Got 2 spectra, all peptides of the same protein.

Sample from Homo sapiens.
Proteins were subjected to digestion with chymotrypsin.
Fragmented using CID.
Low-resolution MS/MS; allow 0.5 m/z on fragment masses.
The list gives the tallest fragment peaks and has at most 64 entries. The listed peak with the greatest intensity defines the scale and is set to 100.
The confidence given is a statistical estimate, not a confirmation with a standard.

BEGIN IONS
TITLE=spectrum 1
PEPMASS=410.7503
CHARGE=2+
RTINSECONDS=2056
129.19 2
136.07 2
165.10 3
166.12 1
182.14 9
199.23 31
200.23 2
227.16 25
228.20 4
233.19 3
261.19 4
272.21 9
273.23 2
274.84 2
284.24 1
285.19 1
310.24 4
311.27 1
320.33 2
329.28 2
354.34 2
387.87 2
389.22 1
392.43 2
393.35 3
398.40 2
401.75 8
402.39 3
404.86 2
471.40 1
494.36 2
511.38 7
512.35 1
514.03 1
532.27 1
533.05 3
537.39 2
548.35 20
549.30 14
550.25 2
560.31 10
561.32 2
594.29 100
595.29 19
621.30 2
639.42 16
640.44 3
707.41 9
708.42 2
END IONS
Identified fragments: 165.10 [y1-NH3] | 182.14 [y1] | 199.23 [a2] | 227.16 [b2] | 310.24 [y2] | 401.75 [prec-H2O²⁺] | 494.36 [b5-NH3] | 511.38 [b5] | 512.35 [b5 isotope] | 594.29 [y5] | 595.29 [y5 isotope] | 639.42 [b6] | 640.44 [b6 isotope] | 707.41 [y6] | 708.42 [y6 isotope]
Proposed sequence: LLGQVKY
Confidence in the match: 99%
Alternative assignments: none

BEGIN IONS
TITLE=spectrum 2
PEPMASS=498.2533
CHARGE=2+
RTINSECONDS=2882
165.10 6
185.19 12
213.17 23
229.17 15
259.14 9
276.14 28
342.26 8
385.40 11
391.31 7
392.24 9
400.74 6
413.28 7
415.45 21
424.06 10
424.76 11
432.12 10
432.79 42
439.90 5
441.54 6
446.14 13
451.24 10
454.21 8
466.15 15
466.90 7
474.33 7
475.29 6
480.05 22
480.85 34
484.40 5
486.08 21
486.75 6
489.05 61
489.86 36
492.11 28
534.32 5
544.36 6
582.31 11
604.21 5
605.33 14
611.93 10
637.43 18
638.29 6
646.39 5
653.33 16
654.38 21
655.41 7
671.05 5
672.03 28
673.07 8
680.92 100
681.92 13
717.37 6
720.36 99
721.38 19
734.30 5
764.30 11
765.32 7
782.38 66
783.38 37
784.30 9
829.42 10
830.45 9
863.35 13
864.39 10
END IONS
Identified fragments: 259.14 [b2-NH3] | 276.14 [b2] | 391.31 [b3] | 392.24 [y3] | 424.76 [y7²⁺] | 432.79 [b7²⁺] | 489.05 [prec-H2O²⁺] | 604.21 [b5] | 605.33 [y5] | 717.37 [b6] | 720.36 [y6] | 721.38 [y6 isotope]
Proposed sequence: FQDGRLM[+15.9949]L
Confidence in the match: 99%
Alternative assignments: none

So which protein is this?
Cholesteryl ester transfer protein (CETP, P11597).

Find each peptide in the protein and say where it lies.
LLGQVKY (68-74), FQDGRLML (295-302).

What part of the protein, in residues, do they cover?
15/493 residues (3%).